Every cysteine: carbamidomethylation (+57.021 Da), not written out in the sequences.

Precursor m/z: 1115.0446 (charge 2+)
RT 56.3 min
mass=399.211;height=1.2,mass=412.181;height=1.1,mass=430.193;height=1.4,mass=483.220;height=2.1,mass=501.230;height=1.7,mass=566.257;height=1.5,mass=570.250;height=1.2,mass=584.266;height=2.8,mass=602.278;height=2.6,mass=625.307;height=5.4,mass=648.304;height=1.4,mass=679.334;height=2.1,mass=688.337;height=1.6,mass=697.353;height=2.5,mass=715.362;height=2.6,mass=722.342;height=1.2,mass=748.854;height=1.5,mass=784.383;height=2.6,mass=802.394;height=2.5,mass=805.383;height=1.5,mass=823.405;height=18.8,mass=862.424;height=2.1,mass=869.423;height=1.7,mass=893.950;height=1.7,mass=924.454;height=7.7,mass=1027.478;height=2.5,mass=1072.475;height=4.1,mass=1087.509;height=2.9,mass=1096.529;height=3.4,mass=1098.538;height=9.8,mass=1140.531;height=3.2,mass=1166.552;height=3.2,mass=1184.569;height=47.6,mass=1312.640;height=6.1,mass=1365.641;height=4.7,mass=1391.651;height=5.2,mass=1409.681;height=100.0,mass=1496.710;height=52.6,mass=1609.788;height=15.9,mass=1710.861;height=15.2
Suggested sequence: STSATATLSPQPYTPTPESHR (very high, 99%)
Chemical formula: C95H149N27O35 | Mass error: +1.7 ppm | Intensity explained: 86% | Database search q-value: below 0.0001 | Observed mass: 2228.075 Da
Fragment annotation: y12 at 1409.681 | y13 at 1496.710 | y10 at 1184.569 | y7 at 823.405 | y14 at 1609.788 | y15 at 1710.861 | y8 at 924.454 | y11 at 1312.640 | y5 at 625.307 | y12-H2O at 1391.651 | y10-H2O at 1166.552 | y9 at 1087.509 | y10-NH3^2 at 584.266 | b7-H2O at 602.278 | b8-H2O at 715.362 | b9-H2O at 802.394 | b6-H2O at 501.230 | y13^2 at 748.854 | y7-H2O at 805.383 | b5-H2O at 430.193 | y11-NH3^2 at 648.304 | y3 at 399.211

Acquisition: The study covers Homo sapiens and Toxoplasma gondii RH. The sample: strain: RH AP2XII-1 mAID / AP2XI-2 mAID; material: infected human foreskin fibroblast cells; genotype: AP2XII-1 and AP2XI-2 conditional double knockdown (auxin-inducible degron); treatment: indole-3-acetic acid (AP2 depletion); time: 48 h; medium: DMEM with 10% fetal bovine serum. Protease for the digest: trypsin. The peptides were measured on Q Exactive HF.